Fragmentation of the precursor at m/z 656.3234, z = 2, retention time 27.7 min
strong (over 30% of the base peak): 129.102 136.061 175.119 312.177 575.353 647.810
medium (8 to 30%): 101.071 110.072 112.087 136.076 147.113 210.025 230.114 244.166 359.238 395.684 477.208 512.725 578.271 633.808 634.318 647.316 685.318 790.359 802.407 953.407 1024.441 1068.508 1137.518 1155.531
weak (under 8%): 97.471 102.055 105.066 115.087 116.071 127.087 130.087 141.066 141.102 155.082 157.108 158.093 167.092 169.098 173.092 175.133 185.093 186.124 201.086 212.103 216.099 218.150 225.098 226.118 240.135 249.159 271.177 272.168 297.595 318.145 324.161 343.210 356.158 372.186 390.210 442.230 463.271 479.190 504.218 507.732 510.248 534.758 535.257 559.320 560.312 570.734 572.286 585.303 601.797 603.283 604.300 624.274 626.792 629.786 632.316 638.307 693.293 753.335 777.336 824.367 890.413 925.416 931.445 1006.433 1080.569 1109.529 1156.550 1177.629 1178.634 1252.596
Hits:
1. RSHENEAEALR (0.99)
Mods: none; Calculated monoisotopic mass: 1310.6327 Da; Share of listed intensity explained: 48%; Cleavages seen: 10 of 10; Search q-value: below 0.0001; Source protein: Unconventional myosin-Va (Myo5a, Q99104); Residues: 1331-1341; Organism: Mus musculus; Order taken from the database: none
Peak annotations: y1 (175.119), y3 (359.238), y5 (559.320), y7 (802.407), y8 (931.445), y9 (1068.508), y9++ (534.758), y10 (1155.531), y10++ (578.271), b4 (510.248), b5 (624.274), b6 (753.335), b7 (824.367), b8 (953.407), b8++ (477.208), b9 (1024.441), b9++ (512.725), b10 (1137.518), y1-H2O (157.108), y1-NH3 (158.093), y2-NH3 (271.177), b9-H2O (1006.433), b9-NH3++ (504.218), a8 (925.416), a10 (1109.529), prec-H2O++ (647.316), prec-NH3++ (647.810), EA-CO internal (173.092), EA internal (201.086), SH internal (225.098), imm(E) (102.055), imm(H) (110.072), imm(R-NH3) (112.087)

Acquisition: The sample derives from Mus musculus. Recorded for this sample: genotype: wild type. Cleavage enzyme: trypsin. Data were collected with HCD fragmentation on Q Exactive Plus.